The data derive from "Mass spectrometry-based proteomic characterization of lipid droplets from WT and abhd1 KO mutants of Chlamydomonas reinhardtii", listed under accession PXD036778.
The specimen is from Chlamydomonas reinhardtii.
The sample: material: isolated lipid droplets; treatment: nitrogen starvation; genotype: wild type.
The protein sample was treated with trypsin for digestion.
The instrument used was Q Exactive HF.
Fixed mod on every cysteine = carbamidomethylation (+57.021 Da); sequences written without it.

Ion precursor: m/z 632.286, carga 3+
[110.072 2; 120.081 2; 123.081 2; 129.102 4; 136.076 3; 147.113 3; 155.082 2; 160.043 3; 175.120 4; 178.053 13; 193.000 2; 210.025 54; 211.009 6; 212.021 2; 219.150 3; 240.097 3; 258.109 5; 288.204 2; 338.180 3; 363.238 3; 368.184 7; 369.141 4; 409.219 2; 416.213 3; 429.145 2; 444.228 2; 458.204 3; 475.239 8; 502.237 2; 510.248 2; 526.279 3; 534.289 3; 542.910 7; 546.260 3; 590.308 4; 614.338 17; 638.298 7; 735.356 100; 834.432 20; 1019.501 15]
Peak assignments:
175.120: y1 +R
338.180: y2 +Y
475.239: y3 +H
638.298: y4 +Y
735.356: y5 +P
368.184: y5++
834.432: y6 +V
546.260: y9++ +AAD
502.237: y8-NH3++
155.082: b2-H2O
240.097: int. QE-H2O
258.109: int. QE
110.072: imm(H)
136.076: imm(Y)
Assignment: ATQEQMDAADVPYHYR
Probability: 90%
Also possible: n/a
PTMs: none
Elemental formula: C81H119N23O28S
Calculated mass: 1893.8316 Da
Intensity explained: 51%
Cleavages seen: 7 of 15
From protein: NADH dehydrogenase [ubiquinone] 1 beta subcomplex subunit 7 (CHLRE_06g278188v5, Q6UKY7)
Observed mass: 1893.836 Da